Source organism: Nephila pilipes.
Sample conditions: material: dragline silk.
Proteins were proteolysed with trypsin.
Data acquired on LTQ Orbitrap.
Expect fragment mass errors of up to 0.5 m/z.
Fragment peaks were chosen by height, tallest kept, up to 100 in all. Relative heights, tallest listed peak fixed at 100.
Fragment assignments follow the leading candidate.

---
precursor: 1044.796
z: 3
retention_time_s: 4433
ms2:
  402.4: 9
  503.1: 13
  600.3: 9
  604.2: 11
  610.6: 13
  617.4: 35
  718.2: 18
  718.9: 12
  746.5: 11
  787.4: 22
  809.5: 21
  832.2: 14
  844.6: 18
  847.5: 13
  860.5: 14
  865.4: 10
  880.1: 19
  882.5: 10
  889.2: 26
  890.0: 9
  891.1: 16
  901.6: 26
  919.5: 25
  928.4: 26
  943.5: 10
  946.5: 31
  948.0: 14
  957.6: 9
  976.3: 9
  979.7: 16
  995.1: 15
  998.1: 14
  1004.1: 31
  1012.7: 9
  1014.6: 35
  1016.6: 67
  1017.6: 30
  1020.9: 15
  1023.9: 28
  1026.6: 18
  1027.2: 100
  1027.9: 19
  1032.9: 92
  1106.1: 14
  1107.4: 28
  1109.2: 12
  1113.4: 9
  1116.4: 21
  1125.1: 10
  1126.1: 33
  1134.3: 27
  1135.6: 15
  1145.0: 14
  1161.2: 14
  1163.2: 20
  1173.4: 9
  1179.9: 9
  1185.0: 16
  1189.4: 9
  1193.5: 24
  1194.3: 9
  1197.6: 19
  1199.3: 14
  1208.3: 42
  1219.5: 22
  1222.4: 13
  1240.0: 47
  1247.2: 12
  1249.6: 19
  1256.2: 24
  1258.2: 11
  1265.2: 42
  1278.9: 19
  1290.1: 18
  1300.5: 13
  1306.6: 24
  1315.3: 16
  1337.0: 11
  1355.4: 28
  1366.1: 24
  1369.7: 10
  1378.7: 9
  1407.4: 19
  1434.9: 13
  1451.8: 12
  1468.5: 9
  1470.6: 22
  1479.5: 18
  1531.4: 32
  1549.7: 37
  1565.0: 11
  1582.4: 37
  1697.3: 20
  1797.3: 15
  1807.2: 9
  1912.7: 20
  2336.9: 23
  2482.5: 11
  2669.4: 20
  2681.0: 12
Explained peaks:
| m/z | ion |
|---|---|
| 402.4 | y4 |
| 503.1 | y5 |
| 617.4 | y6 |
| 787.4 | y8 |
| 844.6 | y9 |
| 901.6 | y10 |
| 1016.6 | y11 |
| 718.9 | y15++ |
| 832.2 | y17++ |
| 889.2 | y19++ |
| 946.5 | y20++ |
| 1004.1 | y21++ |
| 1106.1 | y23++ |
| 1134.3 | y24++ |
| 1208.3 | y25++ |
| 1265.2 | y26++ |
| 1378.7 | y29++ |
| 1407.4 | y30++ |
| 604.2 | b7 |
| 718.2 | b8 |
| 865.4 | b9 |
| 1355.4 | b14 |
| 1582.4 | b17 |
| 1912.7 | b20 |
| 1116.4 | b23++ |
| 1145.0 | b24++ |
| 1173.4 | b25++ |
| 1366.1 | b29++ |
| 1479.5 | b32++ |
| 600.3 | y6-NH3 |
| 995.1 | y21-H2O++ |
| 1256.2 | y26-H2O++ |
| 1369.7 | y29-H2O++ |
| 948.0 | b20-H2O++ |
| 1107.4 | b23-H2O++ |
| 1249.6 | b27-H2O++ |
| 1306.6 | b28-H2O++ |
| 1470.6 | b32-H2O++ |
| 1017.6 | y11 isotope |
Shortlist:
* GFN[Deamidated]GGGLNM[Oxidation]GGFDNGGLNTDGFN[Deamidated]GGGLNTGGLR (fairly high, 85%)
* none of these (very low, 15%)
Modifications: deamidation on N3, oxidation on M9 and deamidation on N23 | Formula: C130H194N40O49S | Matched intensity: 42% | Bond coverage: 21 of 32 | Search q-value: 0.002 | Source protein: Uncharacterized protein (NPIL_72661, A0A8X6MMH5) | Protein positions: 142-174 | Observed mass: 3131.366 Da | Order not shown by the fragments: G1-N3, G5-L7, G11-F12, T19-D20, G21-F22, G26-L27, G30-L32